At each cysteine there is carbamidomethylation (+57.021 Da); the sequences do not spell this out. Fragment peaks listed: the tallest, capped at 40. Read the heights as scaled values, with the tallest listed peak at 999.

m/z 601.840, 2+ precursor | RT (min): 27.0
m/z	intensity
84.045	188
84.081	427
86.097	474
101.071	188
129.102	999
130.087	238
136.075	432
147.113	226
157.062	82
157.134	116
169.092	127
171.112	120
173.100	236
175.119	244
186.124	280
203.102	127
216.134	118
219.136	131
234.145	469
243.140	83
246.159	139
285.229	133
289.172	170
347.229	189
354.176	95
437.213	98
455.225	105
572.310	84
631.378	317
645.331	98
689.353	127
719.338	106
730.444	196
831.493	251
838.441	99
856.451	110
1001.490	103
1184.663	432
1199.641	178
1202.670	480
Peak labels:
ion	m/z
y1	147.113
y2	234.145
y3	347.229
y7	631.378
y8	730.444
y9	831.493
b10	856.451
y1-18	129.102
y1-17	130.087
y2-18	216.134
b4-18	354.176
b5-18	455.225
b10-18	838.441
parent	1202.670
imm(E-18)	84.045
imm(K-17)	84.081
imm(L/I)	86.097
Putative peptide: EGGKTVGAGVISK
Confidence: near certain, 99%
Share of listed intensity explained: 56%
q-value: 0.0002
Neutral mass: 1201.665 Da
Residues whose order the peaks leave open: E1-K4, G7-V10

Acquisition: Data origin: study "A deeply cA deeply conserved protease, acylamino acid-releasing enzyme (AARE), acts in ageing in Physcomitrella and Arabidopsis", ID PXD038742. The study examines the role of acylamino acid-releasing enzymes (AARE), proteases acting on oxidized proteins, in plant ageing in the moss Physcomitrella and in Arabidopsis. Proteomics here covers immunoprecipitations of Citrine-tagged PpAARE isoforms from Physcomitrella protonema to identify the tagged protein and its interaction partners, including other AARE isoforms. Recorded for this sample: organism: Physcomitrella patens. Peptides were produced with trypsin as the protease. Spectra from Q Exactive.